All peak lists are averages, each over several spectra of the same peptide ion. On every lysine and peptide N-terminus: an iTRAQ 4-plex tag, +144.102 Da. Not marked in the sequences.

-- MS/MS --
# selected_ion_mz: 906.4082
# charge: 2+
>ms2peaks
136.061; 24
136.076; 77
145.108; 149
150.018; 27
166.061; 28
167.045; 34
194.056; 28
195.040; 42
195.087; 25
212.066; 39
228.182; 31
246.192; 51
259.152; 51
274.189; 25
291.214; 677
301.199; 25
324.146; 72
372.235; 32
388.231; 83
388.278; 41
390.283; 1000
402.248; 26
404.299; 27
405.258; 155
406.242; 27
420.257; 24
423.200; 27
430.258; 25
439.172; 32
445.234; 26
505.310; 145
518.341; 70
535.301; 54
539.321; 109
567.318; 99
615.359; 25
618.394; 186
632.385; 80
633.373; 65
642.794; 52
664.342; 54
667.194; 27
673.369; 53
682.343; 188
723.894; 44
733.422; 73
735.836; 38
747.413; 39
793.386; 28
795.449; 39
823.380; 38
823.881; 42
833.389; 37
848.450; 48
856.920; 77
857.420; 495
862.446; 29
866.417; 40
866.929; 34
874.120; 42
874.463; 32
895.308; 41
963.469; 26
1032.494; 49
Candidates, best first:
1) VWHDS[+79.9663]DDDIDVK, probability 0.99
Mods: phosphorylation on S5; Explained intensity: 64%; Stretches of unproven order: V1-W2
Ion assignments: 390.28 = y2 | 291.21 = y1 | 857.42 = parent-H3PO4^2 | 682.34 = b4 | 618.39 = y4 | 145.11 = intact tag | 505.31 = y3 | 539.32 = a3 | 567.32 = b3 | 733.42 = y5 | 324.15 = internal WH | 642.79 = y10-H3PO4^2 | 1032.49 = y8-H3PO4 | 848.45 = y6 | 735.84 = y11-H3PO4^2 | 439.17 = internal WHD | 963.47 = y7 | 274.19 = y1-NH3 | 430.26 = b2

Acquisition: Source species: Plasmodium falciparum. Fragmentation by HCD.